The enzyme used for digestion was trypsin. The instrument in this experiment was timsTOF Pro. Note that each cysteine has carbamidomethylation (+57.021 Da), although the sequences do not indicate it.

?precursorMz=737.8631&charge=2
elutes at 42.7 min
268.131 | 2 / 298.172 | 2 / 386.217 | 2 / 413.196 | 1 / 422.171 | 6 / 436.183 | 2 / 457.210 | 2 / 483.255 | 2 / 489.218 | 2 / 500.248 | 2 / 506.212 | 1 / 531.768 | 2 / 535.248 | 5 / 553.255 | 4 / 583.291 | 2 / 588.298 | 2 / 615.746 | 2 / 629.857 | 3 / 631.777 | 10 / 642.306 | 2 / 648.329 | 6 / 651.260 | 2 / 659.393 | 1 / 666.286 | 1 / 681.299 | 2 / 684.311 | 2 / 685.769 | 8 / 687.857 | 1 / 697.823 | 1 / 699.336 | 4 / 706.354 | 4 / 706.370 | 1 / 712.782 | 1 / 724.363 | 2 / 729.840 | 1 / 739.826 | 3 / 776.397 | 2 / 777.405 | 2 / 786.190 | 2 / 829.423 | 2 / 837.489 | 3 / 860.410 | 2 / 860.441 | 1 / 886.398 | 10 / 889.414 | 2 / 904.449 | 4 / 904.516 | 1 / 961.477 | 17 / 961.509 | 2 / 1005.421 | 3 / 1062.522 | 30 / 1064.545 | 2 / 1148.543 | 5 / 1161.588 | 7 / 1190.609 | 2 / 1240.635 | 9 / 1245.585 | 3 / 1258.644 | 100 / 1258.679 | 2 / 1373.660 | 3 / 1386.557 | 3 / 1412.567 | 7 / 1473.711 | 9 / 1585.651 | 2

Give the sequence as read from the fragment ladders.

Precursor record: m/z 737.8631 | charge 2+ | neutral mass 1473.712 Da.

y ladder, read from the C-terminal end, beginning with water plus a proton (19.018):
y(n) 422.171: +403.153 = residues not identified by this step
y(n) 535.248: +113.077 = L/I
y(n) 648.329: +113.081 = L/I
y(n) 776.397: +128.068 = Q
y(n) 904.449: +128.052 = Q
y(n) 961.477: +57.028 = G
y(n) 1062.522: +101.045 = T
y(n) 1161.588: +99.066 = V
y(n) 1258.644: +97.056 = P
y(n) 1373.660: +115.016 = D
Step from the last y ion to MH+: 101.06 = T

Take a proton (1.007) as the start and read the b series from the N-terminus:
b(n) 413.196: +412.189 = residues not identified by this step
b(n) 699.336: +286.140 = residues not identified by this step

Partial sequence: TDPVTGQQLL<gap 403.153>. Each L may be isoleucine.

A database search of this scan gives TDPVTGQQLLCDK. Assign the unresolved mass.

C[Carbamidomethyl]DK accounts for the 403.153 gap (calc. 403.153).
Its calculated mass is 1473.713 Da, and the precursor gives 1473.712.

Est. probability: 99%
Peak annotations: 413.196 b4 | 422.171 y3 | 483.255 internal PVTGQ | 531.768 y9^2 | 535.248 y4 | 553.255 b6-18 | 648.329 y5 | 699.336 b7 | 776.397 y6 | 904.449 y7 | 961.477 y8 | 1062.522 y9 | 1161.588 y10 | 1240.635 y11-18 | 1258.644 y11 | 1373.660 y12